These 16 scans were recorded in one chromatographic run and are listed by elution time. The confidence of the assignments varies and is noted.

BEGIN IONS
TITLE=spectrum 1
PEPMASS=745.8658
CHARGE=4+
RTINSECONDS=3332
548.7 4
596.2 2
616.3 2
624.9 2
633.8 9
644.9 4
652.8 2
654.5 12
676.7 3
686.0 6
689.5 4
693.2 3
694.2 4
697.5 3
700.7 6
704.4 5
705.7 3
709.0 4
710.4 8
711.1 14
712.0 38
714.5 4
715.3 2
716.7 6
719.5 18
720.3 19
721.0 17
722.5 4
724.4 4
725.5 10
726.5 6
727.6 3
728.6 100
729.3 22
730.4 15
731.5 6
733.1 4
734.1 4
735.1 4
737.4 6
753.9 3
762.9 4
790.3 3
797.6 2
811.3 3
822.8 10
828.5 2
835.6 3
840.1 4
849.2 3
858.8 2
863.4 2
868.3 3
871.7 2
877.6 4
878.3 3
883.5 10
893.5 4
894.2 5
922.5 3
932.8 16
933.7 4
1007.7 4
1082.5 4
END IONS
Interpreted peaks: none made
Suggested sequence: not identified

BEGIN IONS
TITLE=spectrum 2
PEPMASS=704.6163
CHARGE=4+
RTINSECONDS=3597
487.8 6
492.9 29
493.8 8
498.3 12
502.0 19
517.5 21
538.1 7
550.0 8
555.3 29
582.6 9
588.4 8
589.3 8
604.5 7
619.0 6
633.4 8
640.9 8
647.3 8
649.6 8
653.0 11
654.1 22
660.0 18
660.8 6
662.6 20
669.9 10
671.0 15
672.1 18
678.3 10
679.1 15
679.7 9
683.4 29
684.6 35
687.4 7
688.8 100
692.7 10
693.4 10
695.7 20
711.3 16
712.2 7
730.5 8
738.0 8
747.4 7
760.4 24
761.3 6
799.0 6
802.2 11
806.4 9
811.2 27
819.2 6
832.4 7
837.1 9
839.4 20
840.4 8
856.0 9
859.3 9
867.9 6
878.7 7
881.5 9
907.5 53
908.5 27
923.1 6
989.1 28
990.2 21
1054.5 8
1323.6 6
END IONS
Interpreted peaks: 538.1 = y4, 653.0 = y5, 1054.5 = y8, 640.9 = y10^2, 738.0 = y12^2, 802.2 = y13^2, 859.3 = y14^2, 907.5 = y15^2, 711.3 = b6, 502.0 = b8^2, 881.5 = b15^2, 693.4 = b6-18, 1323.6 = b11-18, 923.1 = b16-18^2, 839.4 = b7 or y6, 989.1 = b17^2 or y16^2, 712.2 = b6+i
Suggested sequence: [Carbamidomethyl]-RGILTLKYPIEHGIITNWDDM[Oxidation]EK 60% or something else 40%

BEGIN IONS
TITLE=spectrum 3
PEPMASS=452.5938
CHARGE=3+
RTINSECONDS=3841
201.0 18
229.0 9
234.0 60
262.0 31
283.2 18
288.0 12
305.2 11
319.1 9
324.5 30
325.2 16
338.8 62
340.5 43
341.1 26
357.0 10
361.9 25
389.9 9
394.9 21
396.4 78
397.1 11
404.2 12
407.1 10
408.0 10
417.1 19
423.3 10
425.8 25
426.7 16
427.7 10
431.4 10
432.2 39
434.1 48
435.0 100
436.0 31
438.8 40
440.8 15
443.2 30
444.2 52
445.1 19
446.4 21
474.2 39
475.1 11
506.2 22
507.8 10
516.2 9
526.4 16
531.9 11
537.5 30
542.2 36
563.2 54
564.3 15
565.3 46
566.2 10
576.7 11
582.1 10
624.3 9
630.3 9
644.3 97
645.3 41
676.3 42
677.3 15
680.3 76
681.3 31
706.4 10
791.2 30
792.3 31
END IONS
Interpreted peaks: 305.2 = y3, 565.3 = y5, 283.2 = y5^2, 680.3 = y6, 340.5 = y6^2, 397.1 = y7^2, 425.8 = y8^2, 531.9 = y10^2, 407.1 = b3, 506.2 = b4, 563.2 = b5, 676.3 = b6, 338.8 = b6^2, 791.2 = b7, 396.4 = b7^2, 526.4 = b9^2, 576.7 = b10^2, 564.3 = b5+i, 566.2 = y5+i, 677.3 = b6+i, 681.3 = y6+i
Suggested sequence: [Carbamidomethyl]-VHLVGIDIFTGK 60% or VH[Carbamidomethyl]LVGIDIFTGK 15% or something else 25%
These differ only in where the modification sits.

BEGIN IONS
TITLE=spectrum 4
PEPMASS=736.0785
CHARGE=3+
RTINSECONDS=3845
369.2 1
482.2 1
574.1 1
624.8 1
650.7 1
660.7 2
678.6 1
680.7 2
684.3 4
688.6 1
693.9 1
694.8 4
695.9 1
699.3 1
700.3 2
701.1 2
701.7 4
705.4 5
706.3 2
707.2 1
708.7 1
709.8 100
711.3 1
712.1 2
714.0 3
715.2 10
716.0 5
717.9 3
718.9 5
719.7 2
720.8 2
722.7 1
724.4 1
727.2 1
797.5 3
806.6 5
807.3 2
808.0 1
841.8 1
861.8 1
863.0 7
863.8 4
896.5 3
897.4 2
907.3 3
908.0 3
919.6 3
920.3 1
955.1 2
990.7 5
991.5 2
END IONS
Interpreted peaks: none made
Suggested sequence: no peptide assigned

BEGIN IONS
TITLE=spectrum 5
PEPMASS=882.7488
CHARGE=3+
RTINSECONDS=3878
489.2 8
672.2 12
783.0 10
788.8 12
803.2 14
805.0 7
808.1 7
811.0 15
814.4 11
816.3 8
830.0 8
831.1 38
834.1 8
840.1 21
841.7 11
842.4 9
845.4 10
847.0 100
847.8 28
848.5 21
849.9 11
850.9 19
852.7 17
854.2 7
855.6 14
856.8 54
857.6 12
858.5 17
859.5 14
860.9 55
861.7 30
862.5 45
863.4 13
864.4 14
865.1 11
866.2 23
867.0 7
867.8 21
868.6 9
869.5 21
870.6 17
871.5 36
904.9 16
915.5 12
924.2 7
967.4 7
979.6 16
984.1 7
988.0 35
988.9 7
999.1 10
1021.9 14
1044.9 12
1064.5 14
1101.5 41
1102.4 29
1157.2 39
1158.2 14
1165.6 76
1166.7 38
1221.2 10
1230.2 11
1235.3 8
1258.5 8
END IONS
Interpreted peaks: 803.2 = y13^2, 924.2 = y15^2, 988.0 = y16^2, 1044.9 = y17^2, 1101.5 = y18^2, 1165.6 = y19^2, 672.2 = b5
Suggested sequence: [Carbamidomethyl]-MQQNIQELEEQLEEEESARQK 25% or M[Carbamidomethyl]QQNIQELEEQLEEEESARQK 10% or something else 65%
These differ only in where the modification sits.

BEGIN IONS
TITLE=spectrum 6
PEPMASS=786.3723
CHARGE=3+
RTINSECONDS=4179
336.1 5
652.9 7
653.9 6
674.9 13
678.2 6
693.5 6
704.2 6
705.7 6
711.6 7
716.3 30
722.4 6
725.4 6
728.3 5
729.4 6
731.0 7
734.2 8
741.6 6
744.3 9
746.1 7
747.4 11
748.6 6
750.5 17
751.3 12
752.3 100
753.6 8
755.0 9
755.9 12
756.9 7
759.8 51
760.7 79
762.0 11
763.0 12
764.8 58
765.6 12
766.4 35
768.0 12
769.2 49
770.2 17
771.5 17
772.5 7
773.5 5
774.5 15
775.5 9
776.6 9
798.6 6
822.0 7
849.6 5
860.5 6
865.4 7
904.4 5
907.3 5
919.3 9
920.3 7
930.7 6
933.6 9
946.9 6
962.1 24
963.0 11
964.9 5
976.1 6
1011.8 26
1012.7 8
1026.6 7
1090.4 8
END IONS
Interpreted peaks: 933.6 = y16^2, 962.1 = y17^2, 1011.8 = y18^2, 674.9 = y18^3, 336.1 = b2, 771.5 = y6-17, 772.5 = y6-17+i
Suggested sequence: [Carbamidomethyl]-YDVGGGERFDSLTDLVEHYK 20% or YD[Carbamidomethyl]VGGGERFDSLTDLVEHYK 5% or something else 75%
These differ only in where the modification sits.

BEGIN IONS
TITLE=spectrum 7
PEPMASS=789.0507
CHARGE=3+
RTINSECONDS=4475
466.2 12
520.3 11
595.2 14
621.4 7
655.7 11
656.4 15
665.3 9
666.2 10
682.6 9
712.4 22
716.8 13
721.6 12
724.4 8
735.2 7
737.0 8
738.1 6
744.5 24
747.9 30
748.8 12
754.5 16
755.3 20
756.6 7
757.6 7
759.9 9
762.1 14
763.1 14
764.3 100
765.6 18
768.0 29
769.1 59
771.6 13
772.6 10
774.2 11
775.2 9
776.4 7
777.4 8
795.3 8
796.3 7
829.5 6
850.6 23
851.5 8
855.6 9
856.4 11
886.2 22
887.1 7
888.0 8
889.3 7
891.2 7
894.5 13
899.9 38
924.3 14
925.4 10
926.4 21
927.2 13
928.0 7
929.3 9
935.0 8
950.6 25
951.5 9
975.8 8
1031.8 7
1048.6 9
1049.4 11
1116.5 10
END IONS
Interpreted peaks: 466.2 = y3, 595.2 = y4, 666.2 = y5, 795.3 = y6, 924.3 = y7, 891.2 = y14^2, 1048.6 = y17^2, 855.6 = b7, 926.4 = b8, 621.4 = b10^2, 721.6 = b12^2, 850.6 = b14^2, 886.2 = b15^2, 950.6 = b16^2, 1031.8 = b17^2, 925.4 = y7+i, 927.2 = b8+i
Suggested sequence: [Carbamidomethyl]-LVSDINRAWESLEEAEYQR 65% or something else 35%

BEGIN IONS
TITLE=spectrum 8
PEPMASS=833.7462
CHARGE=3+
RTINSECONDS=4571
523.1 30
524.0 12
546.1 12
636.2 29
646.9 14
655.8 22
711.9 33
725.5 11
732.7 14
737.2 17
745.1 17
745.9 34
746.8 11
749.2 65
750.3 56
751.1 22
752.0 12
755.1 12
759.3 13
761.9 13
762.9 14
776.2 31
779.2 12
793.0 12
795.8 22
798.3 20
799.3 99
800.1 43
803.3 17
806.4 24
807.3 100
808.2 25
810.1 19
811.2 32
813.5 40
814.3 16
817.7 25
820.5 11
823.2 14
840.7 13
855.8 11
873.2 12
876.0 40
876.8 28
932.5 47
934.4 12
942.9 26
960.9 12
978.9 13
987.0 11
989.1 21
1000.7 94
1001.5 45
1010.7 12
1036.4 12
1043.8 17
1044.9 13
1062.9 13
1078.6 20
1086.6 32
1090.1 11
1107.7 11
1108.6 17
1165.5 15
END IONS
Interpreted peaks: 523.1 = y4, 636.2 = y5, 749.2 = y6, 820.5 = y7, 987.0 = y16^2, 1107.7 = y18^2, 711.9 = b11^2, 776.2 = b12^2, 876.0 = b14^2, 932.5 = b15^2, 989.1 = b16^2, 798.3 = b6-18, 524.0 = y4+i
Suggested sequence: [Carbamidomethyl]-IDQLEC[Carbamidomethyl]DHQLIQEALIFDNK 75% or IDQLEC[Carbamidomethyl]DH[Carbamidomethyl]QLIQEALIFDNK 5% or something else 20%
These differ only in where the modification sits.

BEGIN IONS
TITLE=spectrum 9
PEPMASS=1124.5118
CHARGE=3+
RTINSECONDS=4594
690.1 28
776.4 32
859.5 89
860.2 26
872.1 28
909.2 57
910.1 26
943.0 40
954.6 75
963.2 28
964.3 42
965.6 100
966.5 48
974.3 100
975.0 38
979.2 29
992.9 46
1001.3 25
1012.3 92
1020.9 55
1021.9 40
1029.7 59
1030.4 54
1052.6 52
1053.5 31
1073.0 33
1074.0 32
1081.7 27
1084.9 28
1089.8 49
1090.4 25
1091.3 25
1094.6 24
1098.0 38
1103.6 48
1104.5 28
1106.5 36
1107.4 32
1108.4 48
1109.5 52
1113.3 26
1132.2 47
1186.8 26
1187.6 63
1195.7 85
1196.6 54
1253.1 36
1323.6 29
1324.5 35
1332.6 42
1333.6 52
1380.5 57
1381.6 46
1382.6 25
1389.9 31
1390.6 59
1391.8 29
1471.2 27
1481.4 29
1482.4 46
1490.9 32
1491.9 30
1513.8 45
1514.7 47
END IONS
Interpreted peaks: 776.4 = y7, 964.3 = y9, 1108.4 = y11, 1323.6 = y14, 1380.5 = y15, 859.5 = y18^2, 909.2 = y19^2, 965.6 = y20^2, 1029.7 = y21^2, 1195.7 = y24^2, 1332.6 = y26^2, 1389.9 = y27^2, 1109.5 = b9, 1081.7 = b20^2, 1090.4 = y11-18, 1186.8 = y24-18^2, 690.1 = b6-18, 963.2 = b8-18, 1091.3 = b9-18 or y11-17, 1481.4 = b29-18^2 or b29-17^2, 1381.6 = y15+i
Suggested sequence: ESESC[Carbamidomethyl]DC[Carbamidomethyl]LQGFQIVHSLGGGTGSGMGTLLMNK isolated at M+1 40% or ESESC[Carbamidomethyl]DC[Carbamidomethyl]LQGFQ[Deamidated]IVHSLGGGTGSGMGTLLMNK 40% or something else 20%

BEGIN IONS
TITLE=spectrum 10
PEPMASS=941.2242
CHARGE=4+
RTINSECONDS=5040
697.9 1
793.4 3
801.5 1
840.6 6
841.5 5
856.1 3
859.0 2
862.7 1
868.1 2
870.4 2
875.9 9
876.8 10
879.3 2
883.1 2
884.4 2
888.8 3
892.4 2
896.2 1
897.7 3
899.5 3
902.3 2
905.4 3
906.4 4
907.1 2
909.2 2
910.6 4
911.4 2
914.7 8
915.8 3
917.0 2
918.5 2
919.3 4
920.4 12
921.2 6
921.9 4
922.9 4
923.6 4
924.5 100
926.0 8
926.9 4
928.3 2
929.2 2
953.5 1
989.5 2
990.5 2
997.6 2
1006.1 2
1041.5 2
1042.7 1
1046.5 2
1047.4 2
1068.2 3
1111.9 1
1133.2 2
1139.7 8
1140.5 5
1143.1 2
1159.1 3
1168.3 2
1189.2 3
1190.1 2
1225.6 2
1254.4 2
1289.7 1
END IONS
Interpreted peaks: 905.4 = y7, 875.9 = y15^2, 1139.7 = y20^2, 1189.2 = y21^2, 892.4 = b16^2, 1006.1 = b18^2
Suggested sequence: ASKPGWWLLDTEVGENQVAGMQTPFLIIDKEC[Carbamidomethyl]K isolated at M+1 80% or something else 20%

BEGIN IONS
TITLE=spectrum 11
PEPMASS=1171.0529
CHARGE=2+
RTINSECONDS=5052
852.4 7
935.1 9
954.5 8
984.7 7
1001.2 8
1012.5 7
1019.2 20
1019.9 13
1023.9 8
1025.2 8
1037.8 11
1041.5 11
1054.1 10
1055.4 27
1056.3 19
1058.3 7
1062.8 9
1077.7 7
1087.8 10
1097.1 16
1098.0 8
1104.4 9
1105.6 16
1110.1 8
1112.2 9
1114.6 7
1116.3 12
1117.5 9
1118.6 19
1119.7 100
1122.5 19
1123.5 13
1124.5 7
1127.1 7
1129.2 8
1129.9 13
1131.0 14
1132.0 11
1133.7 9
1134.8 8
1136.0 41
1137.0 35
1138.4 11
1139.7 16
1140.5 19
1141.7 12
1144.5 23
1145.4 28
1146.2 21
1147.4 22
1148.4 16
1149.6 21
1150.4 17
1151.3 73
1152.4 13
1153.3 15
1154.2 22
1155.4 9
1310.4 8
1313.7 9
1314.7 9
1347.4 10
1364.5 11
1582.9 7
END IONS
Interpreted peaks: 1104.4 = y9, 935.1 = y16^2, 984.7 = y17^2, 1122.5 = b10, 1105.6 = b10-17 or b19^2, 1123.5 = b10+i
Suggested sequence: EEN[Deamidated]VGLHQTLDQTLNELNC[Carbamidomethyl]I 45% or EENVGLHQ[Deamidated]TLDQTLNELNC[Carbamidomethyl]I 10% or something else 45%
These differ only in where the modification sits.

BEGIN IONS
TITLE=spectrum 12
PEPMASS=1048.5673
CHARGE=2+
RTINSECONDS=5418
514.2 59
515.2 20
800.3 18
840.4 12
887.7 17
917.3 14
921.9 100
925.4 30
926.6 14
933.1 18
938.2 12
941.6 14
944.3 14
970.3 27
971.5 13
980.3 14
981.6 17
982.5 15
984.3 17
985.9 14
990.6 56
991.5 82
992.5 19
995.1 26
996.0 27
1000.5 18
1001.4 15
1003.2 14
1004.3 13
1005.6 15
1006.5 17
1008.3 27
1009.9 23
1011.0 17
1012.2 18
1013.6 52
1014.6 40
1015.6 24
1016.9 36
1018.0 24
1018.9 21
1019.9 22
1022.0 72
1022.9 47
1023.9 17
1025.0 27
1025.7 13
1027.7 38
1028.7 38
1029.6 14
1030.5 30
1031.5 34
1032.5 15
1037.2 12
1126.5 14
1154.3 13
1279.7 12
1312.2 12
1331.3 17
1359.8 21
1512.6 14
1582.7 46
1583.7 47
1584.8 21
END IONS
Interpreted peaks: none made
Suggested sequence: no confident match

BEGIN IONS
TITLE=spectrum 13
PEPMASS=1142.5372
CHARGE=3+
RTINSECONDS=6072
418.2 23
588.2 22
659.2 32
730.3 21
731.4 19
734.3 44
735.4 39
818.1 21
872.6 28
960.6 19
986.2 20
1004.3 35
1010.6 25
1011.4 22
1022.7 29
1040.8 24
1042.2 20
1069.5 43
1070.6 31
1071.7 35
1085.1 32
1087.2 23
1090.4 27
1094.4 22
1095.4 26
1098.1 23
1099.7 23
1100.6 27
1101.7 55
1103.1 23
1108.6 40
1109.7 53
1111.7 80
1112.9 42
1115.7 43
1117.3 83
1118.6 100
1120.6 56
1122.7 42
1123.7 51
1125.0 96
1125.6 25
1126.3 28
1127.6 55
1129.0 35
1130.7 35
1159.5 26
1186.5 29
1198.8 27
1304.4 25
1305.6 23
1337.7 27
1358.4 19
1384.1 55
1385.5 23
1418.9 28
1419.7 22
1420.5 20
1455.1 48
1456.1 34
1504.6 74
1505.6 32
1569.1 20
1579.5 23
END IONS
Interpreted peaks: 418.2 = y4, 588.2 = y6, 659.2 = y7, 730.3 = y8, 1095.4 = b10, 1384.1 = b26^2, 1455.1 = b28^2, 1504.6 = b29^2, 1569.1 = b30^2, 1125.6 = b21-18^2
Suggested sequence: N[Deamidated]PAPC[Carbamidomethyl]QDPITGENLASC[Carbamidomethyl]LQAEAEDIAAAVEAAK 25% or NPAPC[Carbamidomethyl]QDPITGEN[Deamidated]LASC[Carbamidomethyl]LQAEAEDIAAAVEAAK 20% or NPAPC[Carbamidomethyl]Q[Deamidated]DPITGENLASC[Carbamidomethyl]LQAEAEDIAAAVEAAK 10% or NPAPC[Carbamidomethyl]QDPITGENLASC[Carbamidomethyl]LQ[Deamidated]AEAEDIAAAVEAAK 10% or something else 35%
These differ only in where the modification sits.

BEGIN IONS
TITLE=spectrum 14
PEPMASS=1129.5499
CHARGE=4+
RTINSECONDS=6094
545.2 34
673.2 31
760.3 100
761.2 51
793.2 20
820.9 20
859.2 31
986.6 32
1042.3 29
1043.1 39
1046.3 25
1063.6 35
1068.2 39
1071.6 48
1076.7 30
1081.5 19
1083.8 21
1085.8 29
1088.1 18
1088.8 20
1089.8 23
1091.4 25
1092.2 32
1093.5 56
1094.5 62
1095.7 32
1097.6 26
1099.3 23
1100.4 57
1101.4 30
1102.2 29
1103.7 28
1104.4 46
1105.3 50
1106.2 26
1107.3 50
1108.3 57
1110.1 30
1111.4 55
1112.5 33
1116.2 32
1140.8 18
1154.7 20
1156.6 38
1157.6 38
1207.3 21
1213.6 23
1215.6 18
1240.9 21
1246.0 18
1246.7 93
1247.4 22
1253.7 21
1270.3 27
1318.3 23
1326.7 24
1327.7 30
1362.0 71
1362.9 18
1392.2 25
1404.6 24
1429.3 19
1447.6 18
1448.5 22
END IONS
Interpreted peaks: 545.2 = y4, 673.2 = y5, 760.3 = y6, 859.2 = y7, 1104.4 = y10, 1215.6 = y21^2, 793.2 = b7, 986.6 = b18^2, 1043.1 = b19^2, 1100.4 = b20^2, 1156.6 = b21^2, 1213.6 = b22^2, 1270.3 = b23^2, 1326.7 = b24^2, 1448.5 = b26^2, 761.2 = y6+i
Suggested sequence: DSGRDYVSQFESSSLGQQLNLNLLENWDTLGSTVSQLQER isolated at M+1 90%
Calculated mass: 4513.1633 Da

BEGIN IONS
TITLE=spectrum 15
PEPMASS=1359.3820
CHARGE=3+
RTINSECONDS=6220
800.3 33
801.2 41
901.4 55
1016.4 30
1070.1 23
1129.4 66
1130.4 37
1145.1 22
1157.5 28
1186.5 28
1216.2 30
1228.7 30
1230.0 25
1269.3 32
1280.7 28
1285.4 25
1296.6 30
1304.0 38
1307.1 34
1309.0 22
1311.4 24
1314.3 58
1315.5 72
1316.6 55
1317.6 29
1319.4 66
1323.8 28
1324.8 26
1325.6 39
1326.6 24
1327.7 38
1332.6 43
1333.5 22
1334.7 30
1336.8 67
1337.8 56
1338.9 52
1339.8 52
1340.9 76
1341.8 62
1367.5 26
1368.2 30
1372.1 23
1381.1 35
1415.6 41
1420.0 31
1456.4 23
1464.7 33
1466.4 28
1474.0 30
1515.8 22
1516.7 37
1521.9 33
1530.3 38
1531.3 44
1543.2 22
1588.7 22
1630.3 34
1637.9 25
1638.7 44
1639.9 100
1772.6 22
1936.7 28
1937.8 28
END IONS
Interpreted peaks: 800.3 = y8, 901.4 = y9, 1016.4 = y10, 1129.4 = y11, 1228.7 = y12, 1315.5 = y13, 1515.8 = y15, 1070.1 = y21^2, 1464.7 = b13, 1936.7 = b17, 1216.2 = b22^2, 1280.7 = b23^2, 1381.1 = b25^2, 1474.0 = b27^2, 1530.3 = b28^2, 1638.7 = b30^2, 1372.1 = b25-17^2 or b25-18^2, 1130.4 = y11+i, 1316.6 = y13+i, 1937.8 = b17+i
Suggested sequence: LNAFGNAFLNRFVC[Carbamidomethyl]AQLPNAVLESISVIDTPGILSGEK isolated at M+1 80% or something else 20%

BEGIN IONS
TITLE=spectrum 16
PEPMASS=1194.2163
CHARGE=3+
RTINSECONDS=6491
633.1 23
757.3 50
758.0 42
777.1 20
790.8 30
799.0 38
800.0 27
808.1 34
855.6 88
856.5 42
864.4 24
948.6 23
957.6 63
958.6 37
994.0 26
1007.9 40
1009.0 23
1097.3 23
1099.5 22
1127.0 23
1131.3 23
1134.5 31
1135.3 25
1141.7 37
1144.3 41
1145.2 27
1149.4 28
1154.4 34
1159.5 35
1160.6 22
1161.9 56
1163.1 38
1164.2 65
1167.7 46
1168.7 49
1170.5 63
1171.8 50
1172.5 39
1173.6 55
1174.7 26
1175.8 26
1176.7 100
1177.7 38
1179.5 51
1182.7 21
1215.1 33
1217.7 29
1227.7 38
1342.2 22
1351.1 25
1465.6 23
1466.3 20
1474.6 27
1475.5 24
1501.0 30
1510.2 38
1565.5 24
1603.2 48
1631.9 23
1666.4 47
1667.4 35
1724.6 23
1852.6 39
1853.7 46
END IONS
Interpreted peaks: 633.1 = y7, 1134.5 = y12, 1171.8 = b10, 757.3 = b13^2, 808.1 = b14^2, 864.4 = b15^2, 957.6 = b16^2, 1007.9 = b17^2, 1159.5 = b20^2, 1474.6 = b26^2, 1510.2 = b27^2, 1603.2 = b29^2, 1631.9 = b30^2, 948.6 = b16-18^2, 1465.6 = b26-18^2, 1724.6 = y32-18^2 or b32^2
Suggested sequence: DSTLIMQLLRDNLTLWTSDTQ[Deamidated]GDEAEAGEGGEN 65% or DSTLIMQLLRDNLTLWTSDTQGDEAEAGEGGEN isolated at M+1 10% or something else 25%
The extra dalton could be deamidation or an isotope peak.

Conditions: The protease here was trypsin. Precursors were fragmented using CID. Fragments were measured at unit resolution, so match them within 0.5 m/z.